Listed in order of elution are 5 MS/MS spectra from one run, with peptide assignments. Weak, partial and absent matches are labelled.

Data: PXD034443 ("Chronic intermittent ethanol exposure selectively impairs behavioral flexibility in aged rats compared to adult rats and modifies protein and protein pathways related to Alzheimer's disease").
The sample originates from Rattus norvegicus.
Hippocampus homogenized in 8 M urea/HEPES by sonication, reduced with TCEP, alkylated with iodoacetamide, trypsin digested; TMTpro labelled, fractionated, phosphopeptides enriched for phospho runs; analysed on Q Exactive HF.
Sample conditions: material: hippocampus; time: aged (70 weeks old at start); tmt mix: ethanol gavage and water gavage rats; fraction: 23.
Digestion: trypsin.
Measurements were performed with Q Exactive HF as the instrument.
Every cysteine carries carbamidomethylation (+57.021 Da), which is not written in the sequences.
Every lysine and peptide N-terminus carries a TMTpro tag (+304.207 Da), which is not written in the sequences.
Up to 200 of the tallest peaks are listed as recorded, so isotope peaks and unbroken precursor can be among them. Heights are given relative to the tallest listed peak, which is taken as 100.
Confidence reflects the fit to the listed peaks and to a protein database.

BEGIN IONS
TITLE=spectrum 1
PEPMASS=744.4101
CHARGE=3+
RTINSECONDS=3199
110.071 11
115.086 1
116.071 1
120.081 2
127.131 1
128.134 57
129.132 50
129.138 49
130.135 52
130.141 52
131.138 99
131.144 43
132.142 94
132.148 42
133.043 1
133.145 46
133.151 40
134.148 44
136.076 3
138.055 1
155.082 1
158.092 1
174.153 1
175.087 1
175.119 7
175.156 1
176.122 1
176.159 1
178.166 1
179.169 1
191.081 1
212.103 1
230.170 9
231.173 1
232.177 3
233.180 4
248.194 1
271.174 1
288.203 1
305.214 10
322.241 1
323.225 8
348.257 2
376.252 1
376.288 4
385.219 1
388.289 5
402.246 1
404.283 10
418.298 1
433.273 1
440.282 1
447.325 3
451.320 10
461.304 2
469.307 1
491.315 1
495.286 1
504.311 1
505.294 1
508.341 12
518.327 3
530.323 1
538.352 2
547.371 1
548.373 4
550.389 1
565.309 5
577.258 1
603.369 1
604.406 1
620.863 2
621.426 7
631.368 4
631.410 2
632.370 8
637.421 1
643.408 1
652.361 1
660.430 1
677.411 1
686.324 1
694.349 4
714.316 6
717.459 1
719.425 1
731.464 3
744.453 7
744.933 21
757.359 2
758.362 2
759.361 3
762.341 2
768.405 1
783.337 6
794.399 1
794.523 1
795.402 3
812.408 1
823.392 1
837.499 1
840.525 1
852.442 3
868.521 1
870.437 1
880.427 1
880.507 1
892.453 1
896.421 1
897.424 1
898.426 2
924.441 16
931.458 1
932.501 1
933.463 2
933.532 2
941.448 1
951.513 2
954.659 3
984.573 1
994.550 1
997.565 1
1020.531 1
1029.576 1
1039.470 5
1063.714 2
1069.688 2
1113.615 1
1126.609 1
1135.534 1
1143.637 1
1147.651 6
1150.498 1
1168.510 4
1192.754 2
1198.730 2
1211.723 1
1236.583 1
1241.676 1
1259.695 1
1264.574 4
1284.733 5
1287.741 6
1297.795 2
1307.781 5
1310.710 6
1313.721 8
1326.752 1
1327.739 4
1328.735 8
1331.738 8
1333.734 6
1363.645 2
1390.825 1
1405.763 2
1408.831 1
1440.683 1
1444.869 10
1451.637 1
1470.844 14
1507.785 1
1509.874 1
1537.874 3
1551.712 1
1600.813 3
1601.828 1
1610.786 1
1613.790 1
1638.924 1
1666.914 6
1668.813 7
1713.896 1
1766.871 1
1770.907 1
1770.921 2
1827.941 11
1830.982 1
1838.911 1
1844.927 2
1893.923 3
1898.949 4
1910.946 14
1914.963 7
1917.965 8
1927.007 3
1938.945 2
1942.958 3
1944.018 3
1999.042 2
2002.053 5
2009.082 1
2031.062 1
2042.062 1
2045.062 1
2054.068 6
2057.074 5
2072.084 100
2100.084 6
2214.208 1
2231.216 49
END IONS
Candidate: VGGIKEDTEEYNLR
Estimated probability: 0.99
Peak identities:
- 175.119: y1 +R
- 288.203: y2 +L
- 402.246: y3 +N
- 565.309: y4 +Y
- 694.349: y5 +E
- 823.392: y6 +E
- 924.441: y7 +T
- 1039.470: y8 +D
- 1168.510: y9 +E
- 1600.813: y10 +K
- 1713.896: y11 +I
- 1770.921: y12 +G
- 1827.941: y13 +G
- 404.283: b1 +V
- 461.304: b2 +G
- 518.327: b3 +G
- 631.410: b4 +I
- 1063.714: b5 +K
- 1192.754: b6 +E
- 1307.781: b7 +D
- 1408.831: b8 +T
- 1537.874: b9 +E
- 1666.914: b10 +E
- 1944.018: b12 +YN
- 158.092: y1-NH3
- 271.174: y2-NH3
- 385.219: y3-NH3
- 1150.498: y9-H2O
- 1390.825: b8-H2O
- 1927.007: b12-NH3
- 376.288: a1
- 1509.874: a9
- 1638.924: a10
- 2231.216: parent
- 136.076: imm Y
- 305.214: tag ion
- 127.131: reporter
- 128.134: reporter
- 129.132: reporter
- 129.138: reporter
- 130.135: reporter
- 130.141: reporter
- 131.138: reporter
- 131.144: reporter
- 132.142: reporter
- 132.148: reporter
- 133.145: reporter
- 133.151: reporter
- 134.148: reporter
- 176.122: y1 isotope
- 1601.828: y10 isotope

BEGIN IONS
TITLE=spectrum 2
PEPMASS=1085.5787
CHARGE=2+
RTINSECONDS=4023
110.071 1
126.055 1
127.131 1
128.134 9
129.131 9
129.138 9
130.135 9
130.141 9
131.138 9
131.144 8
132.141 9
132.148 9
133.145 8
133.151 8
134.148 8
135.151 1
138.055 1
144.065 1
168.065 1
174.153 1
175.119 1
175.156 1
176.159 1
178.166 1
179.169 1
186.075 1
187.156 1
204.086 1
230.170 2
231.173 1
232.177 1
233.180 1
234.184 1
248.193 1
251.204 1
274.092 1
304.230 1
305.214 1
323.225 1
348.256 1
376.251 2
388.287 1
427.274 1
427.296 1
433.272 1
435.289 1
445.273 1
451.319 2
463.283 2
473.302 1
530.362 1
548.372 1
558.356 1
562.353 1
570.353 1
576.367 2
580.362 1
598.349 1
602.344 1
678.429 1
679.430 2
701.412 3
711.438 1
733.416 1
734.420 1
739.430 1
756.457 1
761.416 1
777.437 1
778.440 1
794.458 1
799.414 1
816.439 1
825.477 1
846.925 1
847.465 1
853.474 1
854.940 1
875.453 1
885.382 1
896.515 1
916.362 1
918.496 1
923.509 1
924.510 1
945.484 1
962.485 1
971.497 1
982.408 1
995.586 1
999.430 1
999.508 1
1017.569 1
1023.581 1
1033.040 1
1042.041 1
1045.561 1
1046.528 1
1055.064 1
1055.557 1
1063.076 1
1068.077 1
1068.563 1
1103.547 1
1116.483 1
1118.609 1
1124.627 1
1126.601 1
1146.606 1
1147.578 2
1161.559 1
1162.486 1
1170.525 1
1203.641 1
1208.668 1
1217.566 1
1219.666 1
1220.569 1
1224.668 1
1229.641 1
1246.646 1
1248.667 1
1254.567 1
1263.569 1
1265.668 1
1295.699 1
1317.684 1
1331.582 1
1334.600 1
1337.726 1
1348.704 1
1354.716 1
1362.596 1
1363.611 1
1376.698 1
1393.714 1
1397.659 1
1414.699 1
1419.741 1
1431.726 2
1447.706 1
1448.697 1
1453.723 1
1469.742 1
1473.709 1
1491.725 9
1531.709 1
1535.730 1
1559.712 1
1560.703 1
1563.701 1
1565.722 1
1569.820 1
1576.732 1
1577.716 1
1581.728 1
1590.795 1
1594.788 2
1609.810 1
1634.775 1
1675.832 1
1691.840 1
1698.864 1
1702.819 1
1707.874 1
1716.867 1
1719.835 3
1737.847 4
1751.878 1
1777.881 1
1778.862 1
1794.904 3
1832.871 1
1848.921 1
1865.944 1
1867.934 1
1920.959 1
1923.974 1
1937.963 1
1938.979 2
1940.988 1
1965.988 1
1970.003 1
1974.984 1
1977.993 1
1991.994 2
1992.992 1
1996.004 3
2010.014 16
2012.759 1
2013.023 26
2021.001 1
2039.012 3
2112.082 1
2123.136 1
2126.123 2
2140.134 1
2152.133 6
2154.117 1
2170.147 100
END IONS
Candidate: ASLYNAVTTEDVEK plus a sodium ion in place of a proton (+21.982 Da), site not determined
Estimated probability: 0.90
Peak identities:
- 451.319: y1 +K
- 580.362: y2 +E
- 679.430: y3 +V
- 794.458: y4 +D
- 945.484: y5 +E(na)
- 1046.528: y6 +T
- 1147.578: y7 +T
- 1246.646: y8 +V
- 1317.684: y9 +A
- 1431.726: y10 +N
- 1594.788: y11 +Y
- 1707.874: y12 +L
- 1794.904: y13 +S
- 376.251: b1 +A
- 463.283: b2 +S
- 576.367: b3 +L
- 739.430: b4 +Y
- 853.474: b5 +N
- 924.510: b6 +A
- 1023.581: b7 +V
- 1124.627: b8 +T
- 1376.698: b10 +TE(na)
- 1491.725: b11 +D
- 1590.795: b12 +V
- 1719.835: b13 +E
- 562.353: y2-H2O
- 777.437: y4-NH3
- 1414.699: y10-NH3
- 1777.881: y13-NH3
- 445.273: b2-H2O
- 558.356: b3-H2O
- 1473.709: b11-H2O
- 1702.819: b13-NH3
- 348.256: a1
- 435.289: a2
- 548.372: a3
- 711.438: a4
- 825.477: a5
- 896.515: a6
- 995.586: a7
- 1348.704: a10
- 1691.840: a13
- 2170.147: parent
- 305.214: tag ion
- 127.131: reporter
- 128.134: reporter
- 129.131: reporter
- 129.138: reporter
- 130.135: reporter
- 130.141: reporter
- 131.138: reporter
- 131.144: reporter
- 132.141: reporter
- 132.148: reporter
- 133.145: reporter
- 133.151: reporter
- 134.148: reporter
- 135.151: reporter

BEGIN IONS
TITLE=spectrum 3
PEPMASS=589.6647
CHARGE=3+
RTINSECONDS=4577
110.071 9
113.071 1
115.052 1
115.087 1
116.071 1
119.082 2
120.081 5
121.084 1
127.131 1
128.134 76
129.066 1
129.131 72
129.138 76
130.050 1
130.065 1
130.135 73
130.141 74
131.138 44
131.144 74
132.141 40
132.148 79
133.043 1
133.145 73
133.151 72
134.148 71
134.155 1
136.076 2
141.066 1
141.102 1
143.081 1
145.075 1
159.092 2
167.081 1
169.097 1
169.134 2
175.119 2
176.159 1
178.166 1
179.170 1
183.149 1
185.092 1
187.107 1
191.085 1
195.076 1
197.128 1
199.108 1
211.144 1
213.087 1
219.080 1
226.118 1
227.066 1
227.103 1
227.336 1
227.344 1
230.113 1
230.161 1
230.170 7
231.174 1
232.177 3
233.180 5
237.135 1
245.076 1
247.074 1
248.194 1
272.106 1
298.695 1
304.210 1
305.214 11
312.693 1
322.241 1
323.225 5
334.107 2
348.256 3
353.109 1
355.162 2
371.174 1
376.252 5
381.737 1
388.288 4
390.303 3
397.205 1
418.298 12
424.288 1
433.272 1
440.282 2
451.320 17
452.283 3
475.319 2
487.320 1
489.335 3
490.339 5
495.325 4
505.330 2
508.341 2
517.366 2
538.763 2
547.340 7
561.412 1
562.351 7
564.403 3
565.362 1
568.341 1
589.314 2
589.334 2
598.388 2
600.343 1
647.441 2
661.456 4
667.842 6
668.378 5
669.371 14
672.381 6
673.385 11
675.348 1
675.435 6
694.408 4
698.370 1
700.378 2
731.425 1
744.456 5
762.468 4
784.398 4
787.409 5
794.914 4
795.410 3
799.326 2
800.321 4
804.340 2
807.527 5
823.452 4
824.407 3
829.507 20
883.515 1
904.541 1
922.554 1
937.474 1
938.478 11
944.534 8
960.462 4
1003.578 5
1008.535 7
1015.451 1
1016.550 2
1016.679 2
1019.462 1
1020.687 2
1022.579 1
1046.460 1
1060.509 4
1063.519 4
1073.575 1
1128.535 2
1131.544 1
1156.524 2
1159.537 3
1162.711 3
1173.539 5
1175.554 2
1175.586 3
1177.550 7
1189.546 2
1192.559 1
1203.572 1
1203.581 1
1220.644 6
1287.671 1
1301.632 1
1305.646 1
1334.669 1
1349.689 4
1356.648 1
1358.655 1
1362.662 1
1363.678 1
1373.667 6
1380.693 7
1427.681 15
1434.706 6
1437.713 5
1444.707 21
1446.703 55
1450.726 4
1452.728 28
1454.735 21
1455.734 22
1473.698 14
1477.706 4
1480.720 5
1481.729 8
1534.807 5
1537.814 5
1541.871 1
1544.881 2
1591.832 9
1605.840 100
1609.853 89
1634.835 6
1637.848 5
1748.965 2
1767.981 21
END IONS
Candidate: LEFEDGSVLK with a sodium ion in place of a proton (+21.982 Da) (unlocalised)
Estimated probability: 0.40
Peak identities:
- 451.320: y1 +K
- 564.403: y2 +L
- 807.527: y5 +GSV
- 944.534: y6 +D(na)
- 1073.575: y7 +E
- 1220.644: y8 +F
- 1349.689: y9 +E
- 675.348: y9++
- 418.298: b1 +L
- 547.340: b2 +E
- 694.408: b3 +F
- 823.452: b4 +E
- 960.462: b5 +D(na)
- 1203.581: b8 +GSV
- 390.303: a1
- 1175.586: a8
- 120.081: imm F
- 305.214: tag ion
- 127.131: reporter
- 128.134: reporter
- 129.131: reporter
- 129.138: reporter
- 130.135: reporter
- 130.141: reporter
- 131.138: reporter
- 131.144: reporter
- 132.141: reporter
- 132.148: reporter
- 133.145: reporter
- 133.151: reporter
- 134.148: reporter
- 134.155: reporter
- 121.084: imm F isotope

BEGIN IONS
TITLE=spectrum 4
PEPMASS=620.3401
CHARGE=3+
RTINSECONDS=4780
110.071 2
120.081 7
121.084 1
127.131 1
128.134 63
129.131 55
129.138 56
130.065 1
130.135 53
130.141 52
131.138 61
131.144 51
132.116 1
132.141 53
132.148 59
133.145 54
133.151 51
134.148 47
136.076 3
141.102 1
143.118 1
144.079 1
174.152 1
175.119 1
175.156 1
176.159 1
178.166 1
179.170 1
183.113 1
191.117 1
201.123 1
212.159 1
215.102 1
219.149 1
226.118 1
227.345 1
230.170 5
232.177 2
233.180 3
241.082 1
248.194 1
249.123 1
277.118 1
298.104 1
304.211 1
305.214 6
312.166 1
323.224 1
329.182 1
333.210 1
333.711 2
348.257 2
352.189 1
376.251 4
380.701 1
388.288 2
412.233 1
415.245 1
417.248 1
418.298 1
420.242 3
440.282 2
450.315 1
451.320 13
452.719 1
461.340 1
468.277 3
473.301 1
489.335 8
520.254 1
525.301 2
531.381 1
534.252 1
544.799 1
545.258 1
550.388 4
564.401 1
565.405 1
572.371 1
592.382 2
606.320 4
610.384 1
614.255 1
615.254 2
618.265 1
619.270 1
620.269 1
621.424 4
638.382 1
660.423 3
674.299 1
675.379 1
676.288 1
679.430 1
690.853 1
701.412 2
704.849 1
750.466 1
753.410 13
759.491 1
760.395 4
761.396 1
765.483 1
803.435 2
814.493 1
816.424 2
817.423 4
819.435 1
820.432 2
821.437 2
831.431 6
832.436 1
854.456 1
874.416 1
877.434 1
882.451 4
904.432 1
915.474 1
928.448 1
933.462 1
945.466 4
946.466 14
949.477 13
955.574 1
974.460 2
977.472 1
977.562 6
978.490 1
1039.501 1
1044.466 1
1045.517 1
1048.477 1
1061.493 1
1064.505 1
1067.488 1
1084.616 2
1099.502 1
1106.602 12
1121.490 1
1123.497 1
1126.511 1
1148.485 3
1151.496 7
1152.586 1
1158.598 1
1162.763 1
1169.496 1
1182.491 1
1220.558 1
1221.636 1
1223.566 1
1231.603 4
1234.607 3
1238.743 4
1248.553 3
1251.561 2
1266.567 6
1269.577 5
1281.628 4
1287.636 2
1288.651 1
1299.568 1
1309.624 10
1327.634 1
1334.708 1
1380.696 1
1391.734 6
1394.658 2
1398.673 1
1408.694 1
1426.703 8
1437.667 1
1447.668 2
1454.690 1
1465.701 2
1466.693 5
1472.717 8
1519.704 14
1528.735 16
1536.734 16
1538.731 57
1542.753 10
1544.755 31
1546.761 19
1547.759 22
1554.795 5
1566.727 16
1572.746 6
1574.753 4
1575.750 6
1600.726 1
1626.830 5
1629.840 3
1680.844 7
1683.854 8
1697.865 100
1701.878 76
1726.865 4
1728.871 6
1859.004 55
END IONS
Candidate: YGIDEYLEVK plus a sodium ion in place of a proton (+21.982 Da), site not determined
Estimated probability: 0.40
Peak identities:
- 451.320: y1 +K
- 550.388: y2 +V
- 701.412: y3 +E(na)
- 814.493: y4 +L
- 977.562: y5 +Y
- 1106.602: y6 +E
- 1221.636: y7 +D
- 1334.708: y8 +I
- 1391.734: y9 +G
- 468.277: b1 +Y
- 525.301: b2 +G
- 638.382: b3 +I
- 753.410: b4 +D
- 882.451: b5 +E
- 1045.517: b6 +Y
- 1158.598: b7 +L
- 1309.624: b8 +E(na)
- 1408.694: b9 +V
- 544.799: y6-H2O++
- 440.282: a1
- 610.384: a3
- 854.456: a5
- 1281.628: a8
- 1380.696: a9
- 1859.004: parent
- 136.076: imm Y
- 305.214: tag ion
- 127.131: reporter
- 128.134: reporter
- 129.131: reporter
- 129.138: reporter
- 130.135: reporter
- 130.141: reporter
- 131.138: reporter
- 131.144: reporter
- 132.141: reporter
- 132.148: reporter
- 133.145: reporter
- 133.151: reporter
- 134.148: reporter

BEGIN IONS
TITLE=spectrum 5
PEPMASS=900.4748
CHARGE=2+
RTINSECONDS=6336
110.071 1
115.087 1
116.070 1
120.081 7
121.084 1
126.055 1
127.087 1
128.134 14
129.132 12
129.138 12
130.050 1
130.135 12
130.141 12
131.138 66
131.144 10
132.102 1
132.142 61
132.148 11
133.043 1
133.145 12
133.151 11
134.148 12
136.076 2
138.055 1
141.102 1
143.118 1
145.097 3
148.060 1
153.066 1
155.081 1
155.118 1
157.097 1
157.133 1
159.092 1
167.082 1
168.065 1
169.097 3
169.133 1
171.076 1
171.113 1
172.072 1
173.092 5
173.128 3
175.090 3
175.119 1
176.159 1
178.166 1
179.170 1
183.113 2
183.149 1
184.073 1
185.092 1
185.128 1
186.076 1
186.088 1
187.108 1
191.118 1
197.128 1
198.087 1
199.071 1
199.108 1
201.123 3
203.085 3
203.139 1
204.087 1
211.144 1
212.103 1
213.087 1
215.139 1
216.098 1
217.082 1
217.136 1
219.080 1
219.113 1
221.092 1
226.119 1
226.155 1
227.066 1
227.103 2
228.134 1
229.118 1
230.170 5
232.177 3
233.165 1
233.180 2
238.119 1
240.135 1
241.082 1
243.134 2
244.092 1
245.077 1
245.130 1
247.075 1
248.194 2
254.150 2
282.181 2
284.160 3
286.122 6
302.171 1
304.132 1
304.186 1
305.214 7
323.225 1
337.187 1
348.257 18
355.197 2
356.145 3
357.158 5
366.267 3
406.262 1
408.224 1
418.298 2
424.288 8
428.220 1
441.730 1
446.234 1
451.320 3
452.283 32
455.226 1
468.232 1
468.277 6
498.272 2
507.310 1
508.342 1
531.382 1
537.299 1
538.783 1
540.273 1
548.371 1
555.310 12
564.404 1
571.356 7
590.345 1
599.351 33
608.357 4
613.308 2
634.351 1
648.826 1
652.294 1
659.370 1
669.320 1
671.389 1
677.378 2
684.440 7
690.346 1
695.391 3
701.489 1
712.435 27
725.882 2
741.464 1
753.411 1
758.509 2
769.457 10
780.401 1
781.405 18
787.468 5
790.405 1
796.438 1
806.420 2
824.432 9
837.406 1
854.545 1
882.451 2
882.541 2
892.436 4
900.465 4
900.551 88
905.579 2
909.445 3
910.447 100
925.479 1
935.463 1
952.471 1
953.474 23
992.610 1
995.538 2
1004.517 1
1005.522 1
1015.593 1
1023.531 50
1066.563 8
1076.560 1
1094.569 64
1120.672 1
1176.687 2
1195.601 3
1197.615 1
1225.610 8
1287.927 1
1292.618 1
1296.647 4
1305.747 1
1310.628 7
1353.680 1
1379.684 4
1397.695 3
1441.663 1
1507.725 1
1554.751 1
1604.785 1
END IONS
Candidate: YSPEEIAMATVTAL
Estimated probability: 0.99
Peak identities:
- 203.139: y2 +AL
- 304.186: y3 +T
- 468.277: b1 +Y
- 555.310: b2 +S
- 781.405: b4 +PE
- 910.447: b5 +E
- 1023.531: b6 +I
- 1094.569: b7 +A
- 1225.610: b8 +M
- 1296.647: b9 +A
- 1397.695: b10 +T
- 185.128: y2-H2O
- 537.299: b2-H2O
- 634.351: b3-H2O
- 892.436: b5-H2O
- 1076.560: b7-H2O
- 1379.684: b10-H2O
- 753.411: a4
- 882.451: a5
- 995.538: a6
- 1197.615: a8
- 145.097: internal AT-CO
- 155.081: internal AT-H2O
- 157.097: internal SP-CO
- 167.082: internal SP-H2O
- 173.092: internal AT
- 173.128: internal TV-CO
- 175.090: internal AM-CO
- 183.113: internal TV-H2O
- 185.092: internal SP
- 199.108: internal PE-CO
- 201.123: internal TV
- 203.085: internal AM
- 215.139: internal EI-CO
- 227.103: internal PE
- 243.134: internal EI
- 284.160: internal TVT-H2O
- 286.122: internal MAT-H2O
- 302.171: internal TVT
- 304.132: internal MAT
- 356.145: internal PEE
- 136.076: imm Y
- 305.214: tag ion
- 128.134: reporter
- 129.132: reporter
- 129.138: reporter
- 130.135: reporter
- 130.141: reporter
- 131.138: reporter
- 131.144: reporter
- 132.142: reporter
- 132.148: reporter
- 133.145: reporter
- 133.151: reporter
- 134.148: reporter
- 204.087: internal AM isotope